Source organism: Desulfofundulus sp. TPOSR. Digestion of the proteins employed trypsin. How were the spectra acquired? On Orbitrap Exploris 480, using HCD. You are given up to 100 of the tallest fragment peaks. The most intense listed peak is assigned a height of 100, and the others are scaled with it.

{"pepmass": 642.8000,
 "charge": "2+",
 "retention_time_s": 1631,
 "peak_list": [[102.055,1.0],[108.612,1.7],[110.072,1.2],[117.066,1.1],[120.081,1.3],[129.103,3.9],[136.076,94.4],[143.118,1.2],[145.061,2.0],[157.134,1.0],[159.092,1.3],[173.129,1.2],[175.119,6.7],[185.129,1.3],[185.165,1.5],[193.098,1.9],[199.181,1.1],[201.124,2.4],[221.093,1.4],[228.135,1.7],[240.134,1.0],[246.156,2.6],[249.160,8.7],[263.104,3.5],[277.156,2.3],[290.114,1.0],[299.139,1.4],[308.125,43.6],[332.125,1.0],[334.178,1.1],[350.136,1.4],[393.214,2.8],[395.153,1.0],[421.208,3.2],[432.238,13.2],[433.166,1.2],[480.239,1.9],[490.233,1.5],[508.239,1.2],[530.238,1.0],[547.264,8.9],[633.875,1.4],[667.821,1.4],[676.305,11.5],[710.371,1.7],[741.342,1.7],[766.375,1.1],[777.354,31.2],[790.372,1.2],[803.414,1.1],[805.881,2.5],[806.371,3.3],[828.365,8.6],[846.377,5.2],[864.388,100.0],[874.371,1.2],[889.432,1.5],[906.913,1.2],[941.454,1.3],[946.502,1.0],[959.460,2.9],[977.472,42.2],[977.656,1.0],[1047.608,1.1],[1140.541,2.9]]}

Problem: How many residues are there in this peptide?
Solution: A total of 11 residues.

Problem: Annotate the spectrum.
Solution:
| m/z | ion |
|---|---|
| 102.06 | immonium E |
| 117.07 | a2 |
| 136.08 | immonium Y |
| 145.06 | b2 |
| 159.09 | immonium W |
| 173.13 | int(LS-28) |
| 175.12 | y1 |
| 193.10 | int(GY-28) |
| 201.12 | int(LS) |
| 221.09 | int(GY) |
| 246.16 | y2 |
| 249.16 | int(YL-28) |
| 277.16 | int(YL) |
| 290.11 | b3-18 |
| 308.13 | b3 |
| 334.18 | int(GYL) |
| 393.21 | a4 |
| 421.21 | b4 |
| 432.24 | y3 |
| 490.23 | b5-18 |
| 508.24 | b5 |
| 530.24 | y4-17 |
| 547.26 | y4 |
| 676.31 | y5 |
| 777.35 | y6 |
| 846.38 | y7-18 |
| 864.39 | y7 |
| 959.46 | y8-18 |
| 977.47 | y8 |
| 1140.54 | y9 |

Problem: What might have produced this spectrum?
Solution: SGYLSTEDWAR
P(correct): 99%

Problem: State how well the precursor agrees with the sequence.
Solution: Calculated m/z: 642.7964; error: +5.6 ppm.

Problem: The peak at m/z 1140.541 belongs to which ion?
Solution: m/z 1140.541 is assigned as y9, that is, the last 9 residues (YLSTEDWAR), charge 1+.

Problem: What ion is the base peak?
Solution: m/z 864.388 is assigned as y7, that is, the last 7 residues (STEDWAR), charge 1+.